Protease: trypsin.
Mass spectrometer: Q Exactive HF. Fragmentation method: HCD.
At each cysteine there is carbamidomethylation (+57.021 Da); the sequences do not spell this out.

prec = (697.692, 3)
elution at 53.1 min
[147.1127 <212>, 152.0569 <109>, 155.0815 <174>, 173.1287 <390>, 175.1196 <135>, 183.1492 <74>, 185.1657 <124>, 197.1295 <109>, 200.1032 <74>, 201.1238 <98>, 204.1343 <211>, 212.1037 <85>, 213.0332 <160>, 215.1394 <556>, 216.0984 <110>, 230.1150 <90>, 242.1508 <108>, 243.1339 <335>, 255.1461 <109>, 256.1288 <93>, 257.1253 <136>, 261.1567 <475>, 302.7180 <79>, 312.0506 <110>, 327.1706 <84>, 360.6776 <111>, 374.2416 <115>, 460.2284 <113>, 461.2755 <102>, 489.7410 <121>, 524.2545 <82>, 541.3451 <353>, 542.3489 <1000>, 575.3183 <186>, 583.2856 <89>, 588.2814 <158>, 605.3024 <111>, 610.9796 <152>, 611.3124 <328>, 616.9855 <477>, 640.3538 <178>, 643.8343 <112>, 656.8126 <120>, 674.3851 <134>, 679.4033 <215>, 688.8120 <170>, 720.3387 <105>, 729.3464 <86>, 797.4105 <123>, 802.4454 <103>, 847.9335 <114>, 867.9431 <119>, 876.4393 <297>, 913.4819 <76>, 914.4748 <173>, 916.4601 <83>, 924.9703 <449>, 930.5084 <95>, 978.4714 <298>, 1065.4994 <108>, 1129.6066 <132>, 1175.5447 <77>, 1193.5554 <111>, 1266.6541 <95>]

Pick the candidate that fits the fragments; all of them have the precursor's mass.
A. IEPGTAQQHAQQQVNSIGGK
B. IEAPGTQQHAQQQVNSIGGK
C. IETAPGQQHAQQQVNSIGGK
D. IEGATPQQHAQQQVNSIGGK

Final answer: A, IEPGTAQQHAQQQVNSIGGK.

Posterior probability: 0.99
Fragment annotation: y1 = 147.11, y2 = 204.13, internal-GTA-H2O = 212.10, a2 = 215.14, internal-GTA = 230.12, b2 = 243.13, internal-PGT = 256.13, y3 = 261.16, y4 = 374.24, y5 = 461.28, y6 = 575.32, internal-PGTAQQ = 583.29, y18(3+) = 616.99, y7 = 674.39, y15(2+) = 797.41, y8 = 802.45, y16(2+) = 847.93, y17-NH3(2+) = 867.94, y17(2+) = 876.44, y9-NH3 = 913.48, y18-NH3(2+) = 916.46, y18(2+) = 924.97, y9 = 930.51, y11 = 1129.61, y12 = 1266.65